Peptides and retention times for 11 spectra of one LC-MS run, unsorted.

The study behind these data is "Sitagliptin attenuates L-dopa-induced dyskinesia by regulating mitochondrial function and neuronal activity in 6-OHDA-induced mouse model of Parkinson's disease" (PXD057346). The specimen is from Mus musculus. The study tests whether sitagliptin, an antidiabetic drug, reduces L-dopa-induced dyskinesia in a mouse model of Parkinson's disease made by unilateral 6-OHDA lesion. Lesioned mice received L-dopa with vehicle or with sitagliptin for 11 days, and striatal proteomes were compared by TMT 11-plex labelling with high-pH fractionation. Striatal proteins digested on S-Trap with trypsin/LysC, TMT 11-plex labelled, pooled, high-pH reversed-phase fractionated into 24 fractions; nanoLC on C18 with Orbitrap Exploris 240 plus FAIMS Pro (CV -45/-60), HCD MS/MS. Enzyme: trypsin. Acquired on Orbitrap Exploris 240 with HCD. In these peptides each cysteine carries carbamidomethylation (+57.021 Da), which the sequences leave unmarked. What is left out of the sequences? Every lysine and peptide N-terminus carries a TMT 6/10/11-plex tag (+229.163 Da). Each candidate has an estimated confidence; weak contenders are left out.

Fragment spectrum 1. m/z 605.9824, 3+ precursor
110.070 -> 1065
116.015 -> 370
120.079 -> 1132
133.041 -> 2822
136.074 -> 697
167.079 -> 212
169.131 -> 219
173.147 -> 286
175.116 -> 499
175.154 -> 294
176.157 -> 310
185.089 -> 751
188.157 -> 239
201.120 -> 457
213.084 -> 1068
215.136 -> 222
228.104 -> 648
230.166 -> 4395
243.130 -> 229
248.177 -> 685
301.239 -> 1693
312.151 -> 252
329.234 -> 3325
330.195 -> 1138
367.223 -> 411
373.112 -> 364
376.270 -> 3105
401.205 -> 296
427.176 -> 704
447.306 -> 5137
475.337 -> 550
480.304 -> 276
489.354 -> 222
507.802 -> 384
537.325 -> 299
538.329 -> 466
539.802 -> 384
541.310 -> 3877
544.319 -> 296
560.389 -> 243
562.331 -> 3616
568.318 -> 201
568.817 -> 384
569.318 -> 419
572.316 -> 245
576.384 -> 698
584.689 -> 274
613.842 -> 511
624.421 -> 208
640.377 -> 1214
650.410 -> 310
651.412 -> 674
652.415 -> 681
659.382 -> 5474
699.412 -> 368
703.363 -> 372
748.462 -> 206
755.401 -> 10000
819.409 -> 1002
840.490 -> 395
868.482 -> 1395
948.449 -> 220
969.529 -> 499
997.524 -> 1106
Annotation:
- y1 +K, 376.270
- y2 +A, 447.306
- y3 +D, 562.331
- y4 +P, 659.382
- y4++, 330.195
- y5 +C, 819.409
- y6 +E, 948.449
- b1 +V, 329.234
- b3 +PD, 541.310
- b4 +V, 640.377
- b5 +D, 755.401
- b6 +L, 868.482
- b7 +E, 997.524
- y3-H2O, 544.319
- y5-H2O++, 401.205
- a1, 301.239
- a6, 840.490
- a7, 969.529
- internal-PD-CO, 185.089
- internal-PD, 213.084
- internal-LE-CO, 215.136
- internal-LE, 243.130
- internal-PDV, 312.151
- internal-CPD, 373.112
- internal-PDVD, 427.176
- imm(C(cam)), 133.041
- tag ion, 230.166
Ranking: {"VPDVDLECPDAK": 0.99}
RT: 67.9 min

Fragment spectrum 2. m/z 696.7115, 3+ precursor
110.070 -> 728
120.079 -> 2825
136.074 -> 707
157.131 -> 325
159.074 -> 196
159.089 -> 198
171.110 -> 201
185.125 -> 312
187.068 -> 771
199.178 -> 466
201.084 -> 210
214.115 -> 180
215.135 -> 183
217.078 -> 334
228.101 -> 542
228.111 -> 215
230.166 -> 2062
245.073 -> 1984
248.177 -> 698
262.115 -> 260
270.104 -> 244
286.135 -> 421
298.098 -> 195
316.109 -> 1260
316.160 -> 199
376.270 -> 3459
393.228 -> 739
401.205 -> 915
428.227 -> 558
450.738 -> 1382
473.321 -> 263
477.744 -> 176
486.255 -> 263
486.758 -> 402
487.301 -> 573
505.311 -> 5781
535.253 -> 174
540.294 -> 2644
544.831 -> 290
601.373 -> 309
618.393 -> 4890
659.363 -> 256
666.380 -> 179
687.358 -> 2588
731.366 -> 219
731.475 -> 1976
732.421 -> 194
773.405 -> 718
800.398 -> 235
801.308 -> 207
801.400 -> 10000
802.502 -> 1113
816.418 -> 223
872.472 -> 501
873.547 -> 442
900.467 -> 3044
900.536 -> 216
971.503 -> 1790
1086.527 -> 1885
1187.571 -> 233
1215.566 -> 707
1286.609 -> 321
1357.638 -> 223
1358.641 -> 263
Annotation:
- y1 +K, 376.270
- y2 +E, 505.311
- y3 +L, 618.393
- y4 +L, 731.475
- y6 +AA, 873.547
- b1 +Y, 393.228
- b2 +F, 540.294
- b3 +F, 687.358
- b4 +N, 801.400
- b5 +V, 900.467
- b6 +A, 971.503
- b7 +D, 1086.527
- b8 +E, 1215.566
- b9 +A, 1286.609
- b10 +A, 1357.638
- y2-H2O, 487.301
- a3, 659.363
- a4, 773.405
- a5, 872.472
- a8, 1187.571
- internal-AL-CO, 157.131
- internal-AD-CO, 159.074
- internal-VA, 171.110
- internal-AL, 185.125
- internal-AD, 187.068
- internal-EA, 201.084
- internal-NV, 214.115
- internal-DE-CO, 217.078
- internal-DE, 245.073
- internal-FN, 262.115
- internal-VAD, 286.135
- internal-ADE-H2O, 298.098
- internal-ADE, 316.109
- imm(F), 120.079
- imm(Y), 136.074
- tag ion, 230.166
- b10 iso1, 1358.641
Ranking: {"YFFNVADEAALLEK": 0.99}
RT: 108.4 min

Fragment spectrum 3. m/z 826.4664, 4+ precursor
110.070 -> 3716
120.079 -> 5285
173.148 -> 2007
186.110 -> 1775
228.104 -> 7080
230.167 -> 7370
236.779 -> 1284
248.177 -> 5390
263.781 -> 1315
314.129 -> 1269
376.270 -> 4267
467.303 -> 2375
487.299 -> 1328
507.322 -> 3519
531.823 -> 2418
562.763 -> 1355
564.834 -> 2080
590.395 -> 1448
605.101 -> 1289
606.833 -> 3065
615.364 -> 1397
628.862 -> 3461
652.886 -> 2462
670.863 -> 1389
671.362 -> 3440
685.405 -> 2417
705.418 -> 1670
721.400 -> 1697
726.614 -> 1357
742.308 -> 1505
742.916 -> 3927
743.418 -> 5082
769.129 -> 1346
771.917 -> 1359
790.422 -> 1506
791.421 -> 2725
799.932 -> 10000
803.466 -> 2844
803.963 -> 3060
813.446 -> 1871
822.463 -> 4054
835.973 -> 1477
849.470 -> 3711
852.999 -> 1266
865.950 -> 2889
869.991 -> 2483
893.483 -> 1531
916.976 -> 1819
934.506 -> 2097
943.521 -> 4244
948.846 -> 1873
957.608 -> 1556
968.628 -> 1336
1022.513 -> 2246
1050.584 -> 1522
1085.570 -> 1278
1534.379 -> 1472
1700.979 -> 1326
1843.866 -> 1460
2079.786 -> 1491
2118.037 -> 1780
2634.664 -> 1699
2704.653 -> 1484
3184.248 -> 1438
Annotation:
- y1 +K, 376.270
- y4++ +AEK, 467.303
- y5++ +E, 531.823
- y7++ +LE, 652.886
- y10++ +STL, 803.466
- y11++ +V, 852.999
- b5++, 507.322
- b7++ +NE, 628.862
- b8++ +L, 685.405
- b9++ +D, 742.916
- b10++ +N, 799.932
- b11++ +V, 849.470
- b10-NH3++, 791.421
- b13-H2O++, 934.506
- tag ion, 230.167
- b9++ iso1, 743.418
- y10++ iso1, 803.963
Ranking: {"ANKLQNELDNVSTLLEEAEKK": 0.99}
RT: 98.7 min

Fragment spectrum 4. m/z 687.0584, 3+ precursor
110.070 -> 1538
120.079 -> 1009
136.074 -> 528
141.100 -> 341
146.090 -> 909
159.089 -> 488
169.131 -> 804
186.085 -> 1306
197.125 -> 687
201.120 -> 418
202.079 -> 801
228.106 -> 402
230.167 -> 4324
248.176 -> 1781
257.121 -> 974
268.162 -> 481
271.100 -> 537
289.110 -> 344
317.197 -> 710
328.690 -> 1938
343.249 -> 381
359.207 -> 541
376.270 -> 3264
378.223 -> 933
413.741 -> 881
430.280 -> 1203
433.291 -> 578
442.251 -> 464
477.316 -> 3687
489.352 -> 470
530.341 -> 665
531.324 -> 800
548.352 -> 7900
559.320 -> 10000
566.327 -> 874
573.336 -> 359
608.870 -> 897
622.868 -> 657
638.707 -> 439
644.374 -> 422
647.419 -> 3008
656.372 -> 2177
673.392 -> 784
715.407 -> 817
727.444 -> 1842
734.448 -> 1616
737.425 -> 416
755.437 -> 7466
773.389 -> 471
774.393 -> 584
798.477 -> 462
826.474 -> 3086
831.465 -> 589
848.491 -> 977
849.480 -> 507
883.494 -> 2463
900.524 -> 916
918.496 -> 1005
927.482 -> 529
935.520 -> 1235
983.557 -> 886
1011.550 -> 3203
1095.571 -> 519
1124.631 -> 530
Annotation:
- y1 +K, 376.270
- y2 +T, 477.316
- y3 +A, 548.352
- y4 +V, 647.419
- y5 +S, 734.448
- y6 +N, 848.491
- y7 +S, 935.520
- b1 +S, 317.197
- b2 +L, 430.280
- b3 +E, 559.320
- b4 +P, 656.372
- b5 +V, 755.437
- b6 +A, 826.474
- b7 +G, 883.494
- b8 +Q, 1011.550
- b9 +L, 1124.631
- y3-H2O, 530.341
- y6-NH3, 831.465
- y7-NH3, 918.496
- b5-H2O, 737.425
- a3, 531.324
- a5, 727.444
- a6, 798.477
- a8, 983.557
- internal-PV-CO, 169.131
- internal-GQ, 186.085
- internal-PV, 197.125
- internal-LS, 201.120
- internal-SN, 202.079
- internal-AGQ, 257.121
- internal-PVA, 268.162
- internal-SNS-H2O, 271.100
- internal-SNS, 289.110
- tag ion, 230.167
Ranking: {"SLEPVAGQLSNSVATK": 0.99}
RT: 67.1 min

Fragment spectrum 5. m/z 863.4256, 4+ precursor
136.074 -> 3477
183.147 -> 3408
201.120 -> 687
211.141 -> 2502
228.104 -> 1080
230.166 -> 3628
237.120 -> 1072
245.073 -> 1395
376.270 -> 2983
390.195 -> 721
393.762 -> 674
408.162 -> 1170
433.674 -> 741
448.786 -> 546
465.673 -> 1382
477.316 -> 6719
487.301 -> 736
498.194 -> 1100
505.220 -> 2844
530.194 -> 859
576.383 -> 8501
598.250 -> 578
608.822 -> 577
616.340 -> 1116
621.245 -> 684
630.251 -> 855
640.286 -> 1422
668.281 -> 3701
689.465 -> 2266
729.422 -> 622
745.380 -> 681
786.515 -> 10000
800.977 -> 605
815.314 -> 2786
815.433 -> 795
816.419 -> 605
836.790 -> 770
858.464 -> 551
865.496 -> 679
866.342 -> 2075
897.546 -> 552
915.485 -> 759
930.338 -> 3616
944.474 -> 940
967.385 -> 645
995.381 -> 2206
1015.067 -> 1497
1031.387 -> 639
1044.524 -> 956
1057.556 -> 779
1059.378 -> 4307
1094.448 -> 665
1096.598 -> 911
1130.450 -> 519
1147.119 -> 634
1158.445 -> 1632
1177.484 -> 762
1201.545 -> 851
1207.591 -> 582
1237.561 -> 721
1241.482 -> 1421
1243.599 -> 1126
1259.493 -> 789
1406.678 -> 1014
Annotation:
- y1 +K, 376.270
- y2 +T, 477.316
- y3 +V, 576.383
- y4 +I, 689.465
- y5 +P, 786.515
- y5++, 393.762
- y10++, 800.977
- y11++ +E, 865.496
- y14++ +GEL, 1015.067
- y15++ +Y, 1096.598
- y16++ +T, 1147.119
- b1 +C, 390.195
- b2 +D, 505.220
- b3 +Y, 668.281
- b4 +M(+15.99), 815.314
- b5 +D, 930.338
- b6 +E, 1059.378
- b7 +V, 1158.445
- b8 +T, 1259.493
- y6-NH3, 897.546
- y6-H2O++, 448.786
- b5-CH4SO, 866.342
- b6-CH4SO, 995.381
- b7-CH4SO, 1094.448
- b8-H2O, 1241.482
- a3, 640.286
- a6, 1031.387
- a7, 1130.450
- internal-PI-CO, 183.147
- internal-VT, 201.120
- internal-PI, 211.141
- internal-DE, 245.073
- internal-EK, 487.301
- internal-EKE, 616.340
- internal-ELEK, 729.422
- internal-EKEE, 745.380
- imm(Y), 136.074
- tag ion, 230.166
Ranking: {"CDYM(+15.99)DEVTYGELEKEEAQPIVTK": 0.99}
RT: 76.0 min

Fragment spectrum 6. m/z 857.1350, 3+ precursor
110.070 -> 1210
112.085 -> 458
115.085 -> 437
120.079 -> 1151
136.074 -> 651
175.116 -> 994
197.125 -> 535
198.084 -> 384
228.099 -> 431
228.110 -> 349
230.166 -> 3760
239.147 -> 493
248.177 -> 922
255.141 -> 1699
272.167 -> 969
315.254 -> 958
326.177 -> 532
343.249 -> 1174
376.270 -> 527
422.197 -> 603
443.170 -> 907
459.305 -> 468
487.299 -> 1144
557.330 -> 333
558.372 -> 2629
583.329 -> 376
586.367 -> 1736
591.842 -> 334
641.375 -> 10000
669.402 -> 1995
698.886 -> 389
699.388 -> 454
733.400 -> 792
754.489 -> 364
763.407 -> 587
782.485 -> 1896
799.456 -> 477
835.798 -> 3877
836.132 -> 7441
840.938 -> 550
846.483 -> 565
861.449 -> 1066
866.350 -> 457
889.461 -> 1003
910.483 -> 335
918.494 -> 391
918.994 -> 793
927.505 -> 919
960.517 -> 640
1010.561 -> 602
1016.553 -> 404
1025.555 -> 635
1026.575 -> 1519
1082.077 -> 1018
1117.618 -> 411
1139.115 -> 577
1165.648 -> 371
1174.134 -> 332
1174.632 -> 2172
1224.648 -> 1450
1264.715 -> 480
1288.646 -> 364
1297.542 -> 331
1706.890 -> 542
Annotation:
- y1 +R, 175.116
- y2 +P, 272.167
- y5 +TLA, 557.330
- y7 +EL, 799.456
- y8 +Q, 927.505
- y9 +V, 1026.575
- y10++ +R, 591.842
- y11++ +V, 641.375
- y12++ +D, 698.886
- y13++ +E, 763.407
- y16++ +LPT, 918.994
- b1 +L, 343.249
- b3 +GS, 487.299
- b4 +V, 586.367
- b5 +M(+15.99), 733.400
- b6 +L, 846.483
- b10, 1288.646
- y2-NH3, 255.141
- y3-NH3, 326.177
- y8-NH3, 910.483
- y10-NH3, 1165.648
- y10-NH3++, 583.329
- y11-NH3, 1264.715
- y15-NH3, 1706.890
- b5-CH4SO, 669.402
- b6-CH4SO, 782.485
- b10-CH4SO, 1224.648
- a1, 315.254
- a3, 459.305
- a4, 558.372
- parent-CH4SO+++, 835.798
- internal-PTED, 443.170
- imm(R-NH3), 112.085
- tag ion, 230.166
- y12++ iso1, 699.388
- parent-CH4SO+++ iso1, 836.132
Ranking: {"LGSVM(+15.99)LPTEDVRVQELTLAPR": 0.99}
RT: 87.5 min

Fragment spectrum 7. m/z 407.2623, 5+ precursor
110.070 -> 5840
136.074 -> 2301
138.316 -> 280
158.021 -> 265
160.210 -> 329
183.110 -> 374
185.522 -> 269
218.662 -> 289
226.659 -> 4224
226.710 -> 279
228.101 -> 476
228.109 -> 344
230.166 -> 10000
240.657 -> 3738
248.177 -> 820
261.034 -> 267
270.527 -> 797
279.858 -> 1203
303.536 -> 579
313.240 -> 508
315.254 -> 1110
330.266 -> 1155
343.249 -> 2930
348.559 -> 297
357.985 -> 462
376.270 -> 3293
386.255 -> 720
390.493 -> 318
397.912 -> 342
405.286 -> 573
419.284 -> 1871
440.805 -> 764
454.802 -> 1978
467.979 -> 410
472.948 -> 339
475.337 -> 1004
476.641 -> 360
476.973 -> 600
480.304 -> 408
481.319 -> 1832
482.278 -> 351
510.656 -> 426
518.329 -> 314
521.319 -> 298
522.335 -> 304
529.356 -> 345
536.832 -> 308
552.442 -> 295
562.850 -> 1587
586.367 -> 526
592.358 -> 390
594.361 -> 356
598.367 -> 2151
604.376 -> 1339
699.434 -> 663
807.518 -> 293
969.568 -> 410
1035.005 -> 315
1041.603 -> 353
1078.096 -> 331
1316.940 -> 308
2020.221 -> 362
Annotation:
- y1 +K, 376.270
- y2 +V, 475.337
- y3 +E, 604.376
- y4++ +K, 481.319
- y5++ +Y, 562.850
- y6++ +A, 598.367
- y7+++ +K, 518.329
- b1 +L, 343.249
- b2 +H, 480.304
- b2++, 240.657
- b3++ +K, 419.284
- b3+++, 279.858
- b4++ +A, 454.802
- b4+++, 303.536
- b6+++ +YK, 476.973
- y3-H2O, 586.367
- a1, 315.254
- internal-YK, 521.319
- internal-KAY, 592.358
- imm(H), 110.070
- imm(Y), 136.074
- tag ion, 230.166
Ranking: {"LHKAYKEVK": 0.99}
RT: 35.9 min

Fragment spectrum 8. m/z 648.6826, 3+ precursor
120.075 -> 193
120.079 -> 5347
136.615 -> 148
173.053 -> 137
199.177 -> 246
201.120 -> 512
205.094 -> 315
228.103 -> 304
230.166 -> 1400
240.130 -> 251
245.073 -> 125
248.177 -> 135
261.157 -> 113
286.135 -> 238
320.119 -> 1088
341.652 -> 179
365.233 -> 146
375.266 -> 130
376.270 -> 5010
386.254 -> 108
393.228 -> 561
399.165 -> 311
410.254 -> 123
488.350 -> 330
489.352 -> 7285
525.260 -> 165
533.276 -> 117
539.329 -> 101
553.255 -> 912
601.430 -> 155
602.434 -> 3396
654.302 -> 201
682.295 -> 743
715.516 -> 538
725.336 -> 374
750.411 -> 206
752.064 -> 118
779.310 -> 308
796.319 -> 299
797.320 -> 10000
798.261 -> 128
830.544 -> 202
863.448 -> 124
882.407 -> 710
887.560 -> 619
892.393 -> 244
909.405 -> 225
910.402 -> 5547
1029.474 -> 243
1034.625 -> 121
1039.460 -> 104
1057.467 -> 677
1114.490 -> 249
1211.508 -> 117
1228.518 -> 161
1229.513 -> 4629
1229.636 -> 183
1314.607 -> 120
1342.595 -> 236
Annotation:
- y1 +K, 376.270
- y2 +L, 489.352
- y3 +L, 602.434
- y4 +L, 715.516
- y5 +D, 830.544
- y6 +G, 887.560
- y7 +F, 1034.625
- b1 +Y, 393.228
- b2 +C, 553.255
- b3 +E, 682.295
- b4 +D, 797.320
- b5 +L, 910.402
- b6 +F, 1057.467
- b7 +G, 1114.490
- b8 +D, 1229.513
- b9 +L, 1342.595
- b4-H2O, 779.310
- b5-H2O, 892.393
- b6-H2O, 1039.460
- b8-H2O, 1211.508
- a1, 365.233
- a2, 525.260
- a3, 654.302
- a5, 882.407
- a6, 1029.474
- a9, 1314.607
- internal-GD, 173.053
- internal-FG, 205.094
- internal-ED, 245.073
- internal-LF, 261.157
- internal-GDL, 286.135
- internal-FGD, 320.119
- imm(F), 120.079
- tag ion, 230.166
Ranking: {"YCEDLFGDLLLK": 0.99}
RT: 111.0 min

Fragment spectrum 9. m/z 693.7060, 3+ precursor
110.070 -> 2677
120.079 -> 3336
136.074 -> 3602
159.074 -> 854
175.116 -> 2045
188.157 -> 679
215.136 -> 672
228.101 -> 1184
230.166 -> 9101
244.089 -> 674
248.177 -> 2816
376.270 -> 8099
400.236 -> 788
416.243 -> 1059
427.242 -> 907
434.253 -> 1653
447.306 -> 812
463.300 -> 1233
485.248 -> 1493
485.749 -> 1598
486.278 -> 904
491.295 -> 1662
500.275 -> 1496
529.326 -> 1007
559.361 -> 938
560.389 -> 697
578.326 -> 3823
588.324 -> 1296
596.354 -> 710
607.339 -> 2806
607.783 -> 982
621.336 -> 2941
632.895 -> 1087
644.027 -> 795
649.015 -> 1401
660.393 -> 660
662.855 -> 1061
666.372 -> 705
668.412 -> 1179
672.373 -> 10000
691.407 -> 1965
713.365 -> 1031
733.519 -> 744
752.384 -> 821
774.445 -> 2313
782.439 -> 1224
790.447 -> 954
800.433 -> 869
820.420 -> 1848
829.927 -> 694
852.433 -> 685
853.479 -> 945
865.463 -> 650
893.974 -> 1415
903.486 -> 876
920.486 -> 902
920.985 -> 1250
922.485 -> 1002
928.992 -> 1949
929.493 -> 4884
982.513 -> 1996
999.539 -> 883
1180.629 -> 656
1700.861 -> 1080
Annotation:
- y1 +K, 376.270
- y2 +D, 491.295
- y3 +S, 578.326
- y4 +L, 691.407
- b1 +W, 416.243
- b2 +L, 529.326
- b4++ +NR, 400.236
- b6 +AE, 999.539
- b6++, 500.275
- b8++ +LE, 621.336
- y5-CH4SO, 774.445
- y6-CH4SO, 903.486
- b4-NH3, 782.439
- b5-NH3, 853.479
- b5-NH3++, 427.242
- b6-NH3, 982.513
- parent-CH4SO+++, 672.373
- tag ion, 230.166
Ranking: {"WLNRAELEM(+15.99)LSDK": 0.99}
RT: 71.0 min

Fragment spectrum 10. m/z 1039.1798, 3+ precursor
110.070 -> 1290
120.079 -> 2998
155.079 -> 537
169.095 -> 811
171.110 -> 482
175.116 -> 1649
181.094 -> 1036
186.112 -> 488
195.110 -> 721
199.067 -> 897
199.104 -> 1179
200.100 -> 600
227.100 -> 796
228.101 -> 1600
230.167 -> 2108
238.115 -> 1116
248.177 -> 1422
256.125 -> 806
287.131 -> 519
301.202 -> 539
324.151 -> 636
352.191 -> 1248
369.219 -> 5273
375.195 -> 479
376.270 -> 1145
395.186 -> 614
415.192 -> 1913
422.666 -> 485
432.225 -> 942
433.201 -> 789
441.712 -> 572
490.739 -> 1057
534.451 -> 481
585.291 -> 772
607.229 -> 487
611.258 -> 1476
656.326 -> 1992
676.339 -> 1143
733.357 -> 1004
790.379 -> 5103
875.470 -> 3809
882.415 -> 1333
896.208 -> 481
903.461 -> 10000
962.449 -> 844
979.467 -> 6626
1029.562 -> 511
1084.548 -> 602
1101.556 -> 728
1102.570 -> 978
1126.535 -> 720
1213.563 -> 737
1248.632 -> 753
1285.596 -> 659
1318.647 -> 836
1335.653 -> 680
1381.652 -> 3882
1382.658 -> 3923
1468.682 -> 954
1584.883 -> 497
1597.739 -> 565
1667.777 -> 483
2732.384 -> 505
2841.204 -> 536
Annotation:
- y1 +R, 175.116
- y3 +PP, 369.219
- y5 +SE, 585.291
- y6 +A, 656.326
- y8 +PE, 882.415
- y8++, 441.712
- y9 +P, 979.467
- y10 +F, 1126.535
- y11 +S, 1213.563
- y13 +PA, 1381.652
- y14 +S, 1468.682
- y16 +AQ, 1667.777
- b2 +DS, 432.225
- b4 +PF, 676.339
- b5 +G, 733.357
- b6 +G, 790.379
- b7 +L, 903.461
- b9 +PT, 1101.556
- b10 +F, 1248.632
- b11 +S, 1335.653
- y3-NH3, 352.191
- y8-NH3++, 433.201
- y9-NH3, 962.449
- a7, 875.470
- internal-PA, 169.095
- internal-GL, 171.110
- internal-PT-H2O, 181.094
- internal-PP, 195.110
- internal-PT, 199.104
- internal-AQ, 200.100
- internal-PE, 227.100
- internal-SPA-H2O, 238.115
- internal-SPA, 256.125
- internal-AQS, 287.131
- internal-PPE, 324.151
- internal-FGGL, 375.195
- internal-PPEA, 395.186
- internal-PPEASE, 611.258
- imm(F), 120.079
- tag ion, 230.167
- y13 iso1, 1382.658
Ranking: {"DSPFGGLPTFSLAQSPASFPPEASEPPR": 0.99}
RT: 110.4 min

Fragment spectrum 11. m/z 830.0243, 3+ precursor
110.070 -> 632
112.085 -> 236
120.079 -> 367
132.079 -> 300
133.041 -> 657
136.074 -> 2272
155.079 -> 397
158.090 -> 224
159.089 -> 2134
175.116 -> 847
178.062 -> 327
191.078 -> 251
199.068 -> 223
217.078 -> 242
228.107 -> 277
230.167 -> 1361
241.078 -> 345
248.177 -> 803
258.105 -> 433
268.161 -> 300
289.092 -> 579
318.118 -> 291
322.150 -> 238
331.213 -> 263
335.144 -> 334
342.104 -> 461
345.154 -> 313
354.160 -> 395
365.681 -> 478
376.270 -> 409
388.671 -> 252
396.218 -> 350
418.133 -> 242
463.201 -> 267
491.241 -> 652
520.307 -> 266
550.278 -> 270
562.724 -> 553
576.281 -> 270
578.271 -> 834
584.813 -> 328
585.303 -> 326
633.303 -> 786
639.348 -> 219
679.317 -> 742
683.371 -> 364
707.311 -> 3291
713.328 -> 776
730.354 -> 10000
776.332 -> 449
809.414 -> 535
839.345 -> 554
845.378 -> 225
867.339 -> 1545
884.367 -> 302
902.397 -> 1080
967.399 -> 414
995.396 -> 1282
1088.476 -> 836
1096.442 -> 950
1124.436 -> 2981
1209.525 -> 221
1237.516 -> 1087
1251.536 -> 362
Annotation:
- y1 +R, 175.116
- y2 +C, 335.144
- y3 +Q, 463.201
- y4 +L, 576.281
- y5 +G, 633.303
- y6 +P, 730.354
- y6++, 365.681
- y7 +D, 845.378
- y8 +G, 902.397
- y9 +W, 1088.476
- y10 +Y, 1251.536
- b1 +T, 331.213
- b2 +C, 491.241
- b3 +S, 578.271
- b4 +E, 707.311
- b5 +C, 867.339
- b6 +Q, 995.396
- b7 +E, 1124.436
- b8 +L, 1237.516
- y1-NH3, 158.090
- y2-NH3, 318.118
- y6-NH3, 713.328
- a3, 550.278
- a4, 679.317
- a5, 839.345
- a6, 967.399
- a7, 1096.442
- a8, 1209.525
- internal-PG, 155.079
- internal-SE-H2O, 199.068
- internal-SE, 217.078
- internal-QE, 258.105
- internal-PGL, 268.161
- internal-CQ, 289.092
- internal-PGLQ, 396.218
- internal-ECQ, 418.133
- imm(R-NH3), 112.085
- imm(C(cam)), 133.041
- imm(Y), 136.074
- imm(W), 159.089
- tag ion, 230.167
Ranking: {"TCSECQELYWGDPGLQCR": 0.99}
RT: 68.6 min